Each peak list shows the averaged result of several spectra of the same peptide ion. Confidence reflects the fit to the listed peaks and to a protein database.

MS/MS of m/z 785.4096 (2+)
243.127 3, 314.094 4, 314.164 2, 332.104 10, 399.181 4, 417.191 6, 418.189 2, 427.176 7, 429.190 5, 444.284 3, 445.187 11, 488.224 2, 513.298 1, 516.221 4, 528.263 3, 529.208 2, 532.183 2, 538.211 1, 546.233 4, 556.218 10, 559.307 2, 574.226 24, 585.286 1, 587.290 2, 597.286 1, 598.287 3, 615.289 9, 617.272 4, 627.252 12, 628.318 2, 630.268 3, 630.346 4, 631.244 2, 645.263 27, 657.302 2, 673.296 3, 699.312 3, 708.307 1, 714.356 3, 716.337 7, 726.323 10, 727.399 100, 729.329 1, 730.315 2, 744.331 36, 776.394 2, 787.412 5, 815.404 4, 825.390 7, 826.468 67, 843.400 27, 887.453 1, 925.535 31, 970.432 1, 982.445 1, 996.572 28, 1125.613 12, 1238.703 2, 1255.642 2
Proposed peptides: {"ESDLEAVVPADAVVR": "99%"}
Calculated monoisotopic mass: 1568.8046 Da | Bond coverage: 9 of 14
Peak assignments:
444.284	y4
559.307	y5
630.346	y6
727.399	y7
826.468	y8
925.535	y9
996.572	y10
1125.613	y11
1238.703	y12
332.104	b3
445.187	b4
574.226	b5
645.263	b6
744.331	b7
843.400	b8
314.094	b3-H2O
427.176	b4-H2O
556.218	b5-H2O
627.252	b6-H2O
726.323	b7-H2O
825.390	b8-H2O
417.191	a4
546.233	a5
617.272	a6
716.337	a7
815.404	a8
776.394	precursor-H2O²⁺
243.127	int. LE
314.164	int. LEA
429.190	int. DLEA
418.189	a4 13C

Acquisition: Origin (species): Zea mays. Fragmentation method: CID.